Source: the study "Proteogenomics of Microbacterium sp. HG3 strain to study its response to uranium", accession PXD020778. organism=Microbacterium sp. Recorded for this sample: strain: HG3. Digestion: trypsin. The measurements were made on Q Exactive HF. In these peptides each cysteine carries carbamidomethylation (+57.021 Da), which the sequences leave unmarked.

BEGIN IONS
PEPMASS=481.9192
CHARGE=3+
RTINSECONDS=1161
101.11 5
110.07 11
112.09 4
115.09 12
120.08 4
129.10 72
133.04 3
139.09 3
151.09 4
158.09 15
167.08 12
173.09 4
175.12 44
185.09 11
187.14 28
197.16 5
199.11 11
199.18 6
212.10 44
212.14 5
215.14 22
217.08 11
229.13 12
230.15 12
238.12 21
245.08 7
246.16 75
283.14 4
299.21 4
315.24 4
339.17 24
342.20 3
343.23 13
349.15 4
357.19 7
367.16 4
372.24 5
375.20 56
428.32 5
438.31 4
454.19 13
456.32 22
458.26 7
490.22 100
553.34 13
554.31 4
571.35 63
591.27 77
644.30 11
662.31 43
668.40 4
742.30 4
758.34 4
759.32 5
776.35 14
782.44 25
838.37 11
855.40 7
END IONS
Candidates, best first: {"KTLIDPNATDEAR": "secure, 99%"}
Formula: C60H102N18O23 | Calculated mass: 1442.7365 Da | Explained intensity: 75% | Bonds covered: 11 of 12 | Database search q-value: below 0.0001
Peak assignments: 101.11 a1, 112.09 R-NH3 immonium, 158.09 y1-NH3, 173.09 int(AT), 175.12 y1, 187.14 int(TL-CO), 212.10 int(PN), 212.14 b2-H2O, 215.14 int(TL), 217.08 int(TD), 229.13 y2-NH3, 230.15 b2, 245.08 int(DE), 246.16 y2, 283.14 int(PNA), 342.20 int(LID), 343.23 b3, 357.19 y3-H2O, 375.20 y3, 428.32 a4, 438.31 b4-H2O, 456.32 b4, 490.22 y4, 553.34 b5-H2O, 554.31 b5-NH3, 571.35 b5, 591.27 y5, 644.30 y6-H2O, 662.31 y6, 668.40 b6, 758.34 y7-H2O, 776.35 y7, 782.44 b7, 855.40 y8-H2O